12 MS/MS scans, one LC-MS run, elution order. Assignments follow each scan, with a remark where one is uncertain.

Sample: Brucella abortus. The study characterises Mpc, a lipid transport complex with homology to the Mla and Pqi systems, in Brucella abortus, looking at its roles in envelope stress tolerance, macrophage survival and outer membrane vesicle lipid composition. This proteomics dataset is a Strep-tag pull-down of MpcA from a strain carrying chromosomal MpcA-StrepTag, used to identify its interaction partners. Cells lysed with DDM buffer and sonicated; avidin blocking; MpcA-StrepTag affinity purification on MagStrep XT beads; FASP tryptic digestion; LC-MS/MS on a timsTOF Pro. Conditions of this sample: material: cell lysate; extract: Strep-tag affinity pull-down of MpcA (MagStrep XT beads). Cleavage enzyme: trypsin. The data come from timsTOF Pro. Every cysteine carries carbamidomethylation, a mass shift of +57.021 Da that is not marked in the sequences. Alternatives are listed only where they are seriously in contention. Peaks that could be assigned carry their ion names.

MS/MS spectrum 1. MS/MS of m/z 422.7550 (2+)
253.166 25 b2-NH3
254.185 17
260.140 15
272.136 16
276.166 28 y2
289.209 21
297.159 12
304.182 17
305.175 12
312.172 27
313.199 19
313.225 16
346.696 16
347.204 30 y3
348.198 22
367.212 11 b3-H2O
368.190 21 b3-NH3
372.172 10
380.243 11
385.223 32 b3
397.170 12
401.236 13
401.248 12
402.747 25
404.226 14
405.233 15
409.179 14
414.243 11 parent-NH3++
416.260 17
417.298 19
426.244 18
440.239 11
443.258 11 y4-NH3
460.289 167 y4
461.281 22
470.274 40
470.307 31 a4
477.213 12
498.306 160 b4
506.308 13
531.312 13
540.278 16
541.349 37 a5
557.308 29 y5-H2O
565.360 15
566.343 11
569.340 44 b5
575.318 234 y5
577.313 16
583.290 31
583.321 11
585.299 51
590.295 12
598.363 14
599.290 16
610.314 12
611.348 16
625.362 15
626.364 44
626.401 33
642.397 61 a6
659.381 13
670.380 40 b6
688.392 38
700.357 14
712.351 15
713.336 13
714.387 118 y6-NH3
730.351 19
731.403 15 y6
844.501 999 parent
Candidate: LRDLATR
Match probability: 99%
Bonds covered: 6 of 6
Taxon: Brucella abortus
Observed mass: 843.495 Da

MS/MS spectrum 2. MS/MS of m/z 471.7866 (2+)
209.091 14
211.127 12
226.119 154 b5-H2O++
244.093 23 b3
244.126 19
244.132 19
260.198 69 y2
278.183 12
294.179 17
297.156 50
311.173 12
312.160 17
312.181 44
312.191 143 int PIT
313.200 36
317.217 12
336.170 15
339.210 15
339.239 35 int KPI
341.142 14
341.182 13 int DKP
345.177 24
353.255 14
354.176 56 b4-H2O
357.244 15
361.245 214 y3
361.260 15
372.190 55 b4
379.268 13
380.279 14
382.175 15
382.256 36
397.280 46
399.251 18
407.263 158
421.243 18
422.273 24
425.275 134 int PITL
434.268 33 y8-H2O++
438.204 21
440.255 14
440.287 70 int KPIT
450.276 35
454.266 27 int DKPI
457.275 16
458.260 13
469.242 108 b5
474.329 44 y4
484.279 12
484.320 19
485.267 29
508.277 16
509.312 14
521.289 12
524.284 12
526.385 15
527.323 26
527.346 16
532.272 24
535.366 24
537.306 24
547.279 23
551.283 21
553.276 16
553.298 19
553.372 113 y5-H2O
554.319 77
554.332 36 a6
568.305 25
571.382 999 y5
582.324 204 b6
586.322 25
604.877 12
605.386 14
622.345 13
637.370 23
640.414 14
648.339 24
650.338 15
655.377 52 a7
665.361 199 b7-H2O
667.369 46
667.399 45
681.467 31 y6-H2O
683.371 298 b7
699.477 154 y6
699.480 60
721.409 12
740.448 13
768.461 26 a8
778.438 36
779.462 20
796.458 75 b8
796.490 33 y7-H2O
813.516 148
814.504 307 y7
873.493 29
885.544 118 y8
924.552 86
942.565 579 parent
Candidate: GADKPITLK
Match probability: 99%
Bonds covered: 8 of 8
Taxon: Brucella abortus
Observed mass: 941.559 Da

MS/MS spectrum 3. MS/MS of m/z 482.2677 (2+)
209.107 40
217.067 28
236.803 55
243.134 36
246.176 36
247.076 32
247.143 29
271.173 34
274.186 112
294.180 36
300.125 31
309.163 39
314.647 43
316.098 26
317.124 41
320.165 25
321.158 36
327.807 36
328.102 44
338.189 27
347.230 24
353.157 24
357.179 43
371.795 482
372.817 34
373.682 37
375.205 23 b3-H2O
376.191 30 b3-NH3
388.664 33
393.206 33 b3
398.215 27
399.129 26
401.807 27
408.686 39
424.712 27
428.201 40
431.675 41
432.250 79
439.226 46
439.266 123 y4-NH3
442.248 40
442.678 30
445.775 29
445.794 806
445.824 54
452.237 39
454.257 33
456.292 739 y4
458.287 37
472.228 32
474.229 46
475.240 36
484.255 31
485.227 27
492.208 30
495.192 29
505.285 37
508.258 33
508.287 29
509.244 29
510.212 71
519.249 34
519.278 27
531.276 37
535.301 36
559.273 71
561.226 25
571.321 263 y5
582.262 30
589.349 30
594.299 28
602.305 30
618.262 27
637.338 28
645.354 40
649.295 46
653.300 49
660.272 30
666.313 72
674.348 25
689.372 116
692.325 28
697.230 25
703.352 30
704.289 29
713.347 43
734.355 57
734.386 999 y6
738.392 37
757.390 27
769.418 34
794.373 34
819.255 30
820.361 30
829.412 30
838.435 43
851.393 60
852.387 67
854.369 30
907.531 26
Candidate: TKYDPIAR
Match probability: 90%
Bonds covered: 3 of 7
Taxon: Brucella abortus
Observed mass: 962.521 Da
Further peaks fit a co-eluting peptide: LGQM(+15.99)GDTVK, charge 2, m/z 482.74; its peaks: y3 347.23, y5 519.28, y6 666.31, y7 794.37, y8 851.39

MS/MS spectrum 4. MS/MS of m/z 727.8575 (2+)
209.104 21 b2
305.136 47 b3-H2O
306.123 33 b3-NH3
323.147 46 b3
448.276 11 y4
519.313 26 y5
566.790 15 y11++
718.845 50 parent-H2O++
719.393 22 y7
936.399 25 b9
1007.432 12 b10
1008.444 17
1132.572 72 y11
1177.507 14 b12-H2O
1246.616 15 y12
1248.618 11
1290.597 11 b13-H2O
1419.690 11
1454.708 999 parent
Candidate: HANPCGVAEASTIK
Match probability: 90%
Bonds covered: 5 of 13
Taxon: Brucella abortus
Observed mass: 1453.700 Da

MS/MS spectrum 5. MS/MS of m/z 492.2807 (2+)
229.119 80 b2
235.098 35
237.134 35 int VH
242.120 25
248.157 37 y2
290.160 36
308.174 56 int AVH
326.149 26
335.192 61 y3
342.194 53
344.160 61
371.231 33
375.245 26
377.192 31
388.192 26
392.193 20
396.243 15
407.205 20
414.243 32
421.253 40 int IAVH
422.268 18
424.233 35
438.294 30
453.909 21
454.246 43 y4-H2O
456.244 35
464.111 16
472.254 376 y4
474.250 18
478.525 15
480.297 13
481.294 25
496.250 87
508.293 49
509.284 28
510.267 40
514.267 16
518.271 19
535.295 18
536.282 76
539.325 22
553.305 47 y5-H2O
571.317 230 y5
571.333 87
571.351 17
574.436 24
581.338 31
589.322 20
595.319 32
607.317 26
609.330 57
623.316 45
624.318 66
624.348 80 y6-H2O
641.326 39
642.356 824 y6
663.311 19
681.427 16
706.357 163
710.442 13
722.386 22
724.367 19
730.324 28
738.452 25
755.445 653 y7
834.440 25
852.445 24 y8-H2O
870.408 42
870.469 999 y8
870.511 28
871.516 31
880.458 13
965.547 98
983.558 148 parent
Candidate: IDIAVHSTK
Match probability: 99%
Bonds covered: 7 of 8
Taxon: Brucella abortus
Observed mass: 982.547 Da

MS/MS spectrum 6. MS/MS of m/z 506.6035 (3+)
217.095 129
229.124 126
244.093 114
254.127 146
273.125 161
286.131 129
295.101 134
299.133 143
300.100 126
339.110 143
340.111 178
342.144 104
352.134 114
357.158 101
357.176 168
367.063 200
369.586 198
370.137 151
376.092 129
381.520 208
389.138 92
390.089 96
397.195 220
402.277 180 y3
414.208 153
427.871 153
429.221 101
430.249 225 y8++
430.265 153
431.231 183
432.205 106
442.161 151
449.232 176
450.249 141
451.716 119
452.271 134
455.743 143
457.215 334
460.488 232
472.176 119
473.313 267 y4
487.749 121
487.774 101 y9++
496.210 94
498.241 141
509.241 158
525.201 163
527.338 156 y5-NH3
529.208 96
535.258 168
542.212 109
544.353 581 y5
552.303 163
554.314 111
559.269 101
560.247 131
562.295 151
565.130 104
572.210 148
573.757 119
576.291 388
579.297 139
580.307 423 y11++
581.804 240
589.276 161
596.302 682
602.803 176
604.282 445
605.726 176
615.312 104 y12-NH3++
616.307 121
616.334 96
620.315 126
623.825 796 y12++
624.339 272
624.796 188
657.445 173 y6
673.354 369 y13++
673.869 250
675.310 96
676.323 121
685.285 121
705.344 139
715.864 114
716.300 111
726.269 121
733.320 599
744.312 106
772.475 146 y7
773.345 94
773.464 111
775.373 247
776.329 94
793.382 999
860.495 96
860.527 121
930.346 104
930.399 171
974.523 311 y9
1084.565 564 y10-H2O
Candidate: TAVSGQDSDLAAVKR
Match probability: 99%
Bonds covered: 10 of 14
Taxon: Brucella abortus
Observed mass: 1516.789 Da

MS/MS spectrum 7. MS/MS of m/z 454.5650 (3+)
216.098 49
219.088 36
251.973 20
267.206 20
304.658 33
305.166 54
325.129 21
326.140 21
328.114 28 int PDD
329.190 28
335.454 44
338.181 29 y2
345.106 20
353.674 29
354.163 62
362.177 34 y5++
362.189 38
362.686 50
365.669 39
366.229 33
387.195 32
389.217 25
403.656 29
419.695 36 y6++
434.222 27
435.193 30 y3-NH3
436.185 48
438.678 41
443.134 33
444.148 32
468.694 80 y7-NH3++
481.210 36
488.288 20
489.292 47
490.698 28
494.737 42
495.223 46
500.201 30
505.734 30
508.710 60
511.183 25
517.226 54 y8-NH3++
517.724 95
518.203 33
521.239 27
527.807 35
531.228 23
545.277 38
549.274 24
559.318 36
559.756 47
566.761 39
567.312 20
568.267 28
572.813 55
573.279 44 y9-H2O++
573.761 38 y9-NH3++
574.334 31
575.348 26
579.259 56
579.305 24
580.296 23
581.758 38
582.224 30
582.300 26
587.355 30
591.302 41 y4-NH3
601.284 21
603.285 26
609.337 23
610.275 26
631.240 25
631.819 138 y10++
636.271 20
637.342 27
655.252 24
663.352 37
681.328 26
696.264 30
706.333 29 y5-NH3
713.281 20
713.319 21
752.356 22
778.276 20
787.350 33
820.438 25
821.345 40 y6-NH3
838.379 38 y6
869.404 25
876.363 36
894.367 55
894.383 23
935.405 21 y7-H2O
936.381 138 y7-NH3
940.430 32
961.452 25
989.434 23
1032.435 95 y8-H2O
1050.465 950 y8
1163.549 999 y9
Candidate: VVLPDDDRNYR
Match probability: 99%
Bonds covered: 6 of 10
Taxon: Brucella abortus
Observed mass: 1360.673 Da

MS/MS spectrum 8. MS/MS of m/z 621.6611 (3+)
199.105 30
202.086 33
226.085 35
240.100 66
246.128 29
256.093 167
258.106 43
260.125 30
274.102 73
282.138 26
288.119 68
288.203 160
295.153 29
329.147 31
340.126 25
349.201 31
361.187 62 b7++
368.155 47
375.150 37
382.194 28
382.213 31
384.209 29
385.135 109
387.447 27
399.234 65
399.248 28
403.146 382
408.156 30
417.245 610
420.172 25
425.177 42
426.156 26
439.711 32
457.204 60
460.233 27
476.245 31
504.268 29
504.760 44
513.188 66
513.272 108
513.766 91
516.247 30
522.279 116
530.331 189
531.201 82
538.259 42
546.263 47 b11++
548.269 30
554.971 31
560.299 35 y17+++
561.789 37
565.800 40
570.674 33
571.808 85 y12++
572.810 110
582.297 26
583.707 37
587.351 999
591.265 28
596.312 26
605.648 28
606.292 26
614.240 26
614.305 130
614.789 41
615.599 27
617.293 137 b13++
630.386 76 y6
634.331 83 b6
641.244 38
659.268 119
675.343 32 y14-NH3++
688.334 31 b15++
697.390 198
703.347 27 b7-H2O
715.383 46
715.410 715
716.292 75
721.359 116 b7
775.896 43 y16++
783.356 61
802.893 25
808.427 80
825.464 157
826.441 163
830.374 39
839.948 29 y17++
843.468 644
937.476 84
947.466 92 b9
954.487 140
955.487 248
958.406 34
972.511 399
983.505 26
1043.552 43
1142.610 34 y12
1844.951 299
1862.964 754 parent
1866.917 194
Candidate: SPKPSHSPEGSAAAADILK
Match probability: 90%
Bonds covered: 8 of 18
Taxon: Brucella abortus
Observed mass: 1861.961 Da

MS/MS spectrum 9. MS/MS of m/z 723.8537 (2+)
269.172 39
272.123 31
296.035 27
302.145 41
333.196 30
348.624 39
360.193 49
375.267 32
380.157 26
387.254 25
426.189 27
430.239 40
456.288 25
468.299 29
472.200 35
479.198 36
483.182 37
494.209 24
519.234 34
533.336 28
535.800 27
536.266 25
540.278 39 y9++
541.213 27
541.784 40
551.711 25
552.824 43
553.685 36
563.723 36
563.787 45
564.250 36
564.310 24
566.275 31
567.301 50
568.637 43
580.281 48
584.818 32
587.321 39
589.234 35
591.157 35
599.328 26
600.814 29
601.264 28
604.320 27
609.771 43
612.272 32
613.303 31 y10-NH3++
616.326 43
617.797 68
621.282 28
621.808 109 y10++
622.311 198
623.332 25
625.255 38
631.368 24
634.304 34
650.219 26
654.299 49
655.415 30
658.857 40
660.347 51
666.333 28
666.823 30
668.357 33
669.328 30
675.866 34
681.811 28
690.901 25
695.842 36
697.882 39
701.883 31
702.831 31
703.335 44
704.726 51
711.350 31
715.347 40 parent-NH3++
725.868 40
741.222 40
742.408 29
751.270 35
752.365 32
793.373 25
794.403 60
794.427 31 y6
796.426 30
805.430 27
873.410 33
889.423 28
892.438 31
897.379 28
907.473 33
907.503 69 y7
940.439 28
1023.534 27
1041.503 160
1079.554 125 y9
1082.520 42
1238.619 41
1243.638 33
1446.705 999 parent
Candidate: GFYGDISEKQFR
Match probability: 90%
Bonds covered: 4 of 11
Taxon: Brucella abortus
Observed mass: 1445.693 Da

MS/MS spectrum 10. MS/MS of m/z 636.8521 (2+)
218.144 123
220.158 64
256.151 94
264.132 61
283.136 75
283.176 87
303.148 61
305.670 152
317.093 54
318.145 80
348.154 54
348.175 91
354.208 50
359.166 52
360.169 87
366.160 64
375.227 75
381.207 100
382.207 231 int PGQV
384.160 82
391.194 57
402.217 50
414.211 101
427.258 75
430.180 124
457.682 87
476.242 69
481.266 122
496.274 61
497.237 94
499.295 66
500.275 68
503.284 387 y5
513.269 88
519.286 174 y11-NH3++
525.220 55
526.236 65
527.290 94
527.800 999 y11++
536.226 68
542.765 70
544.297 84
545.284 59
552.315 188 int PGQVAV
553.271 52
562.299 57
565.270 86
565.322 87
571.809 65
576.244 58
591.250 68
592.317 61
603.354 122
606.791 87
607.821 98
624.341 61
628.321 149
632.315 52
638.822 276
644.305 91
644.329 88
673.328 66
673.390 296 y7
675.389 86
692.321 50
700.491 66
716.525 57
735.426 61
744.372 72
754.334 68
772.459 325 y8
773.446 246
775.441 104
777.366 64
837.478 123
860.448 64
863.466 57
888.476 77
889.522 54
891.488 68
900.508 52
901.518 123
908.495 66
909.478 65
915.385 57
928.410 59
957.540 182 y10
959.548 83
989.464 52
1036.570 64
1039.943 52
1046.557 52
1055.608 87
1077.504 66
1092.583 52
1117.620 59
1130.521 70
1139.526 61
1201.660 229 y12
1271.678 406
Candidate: AFPGQVAVGIDAK
Match probability: 99%
Bonds covered: 6 of 12
Taxon: Brucella abortus
Observed mass: 1271.690 Da

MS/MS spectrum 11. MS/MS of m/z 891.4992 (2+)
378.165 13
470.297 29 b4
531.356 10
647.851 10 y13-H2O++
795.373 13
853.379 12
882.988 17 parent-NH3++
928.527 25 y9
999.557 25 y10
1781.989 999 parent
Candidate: KLLDQGQAGDNIGALIR
Match probability: 60%
Observed mass: 1780.984 Da

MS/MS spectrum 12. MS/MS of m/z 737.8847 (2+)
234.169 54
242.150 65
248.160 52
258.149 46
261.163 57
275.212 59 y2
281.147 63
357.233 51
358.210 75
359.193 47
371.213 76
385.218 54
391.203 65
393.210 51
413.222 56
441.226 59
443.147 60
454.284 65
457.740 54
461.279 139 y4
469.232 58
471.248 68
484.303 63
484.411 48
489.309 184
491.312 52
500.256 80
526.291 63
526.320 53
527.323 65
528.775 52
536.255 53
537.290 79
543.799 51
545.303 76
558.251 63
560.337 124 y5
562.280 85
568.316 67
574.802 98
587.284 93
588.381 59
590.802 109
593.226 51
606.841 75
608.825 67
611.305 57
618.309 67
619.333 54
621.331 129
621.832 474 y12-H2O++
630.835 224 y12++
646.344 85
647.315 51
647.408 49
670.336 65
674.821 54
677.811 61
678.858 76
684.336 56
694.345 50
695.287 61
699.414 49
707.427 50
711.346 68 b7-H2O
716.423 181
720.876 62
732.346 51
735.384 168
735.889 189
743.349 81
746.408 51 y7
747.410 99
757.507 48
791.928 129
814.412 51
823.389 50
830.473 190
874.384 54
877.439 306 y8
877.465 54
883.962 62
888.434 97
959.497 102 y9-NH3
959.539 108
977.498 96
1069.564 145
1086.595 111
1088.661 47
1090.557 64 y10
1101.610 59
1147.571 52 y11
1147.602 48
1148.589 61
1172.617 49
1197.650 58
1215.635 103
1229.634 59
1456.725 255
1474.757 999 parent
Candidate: DVLGNVMEGVADKK
Match probability: 99%
Bonds covered: 8 of 13
Taxon: Brucella abortus
Observed mass: 1473.755 Da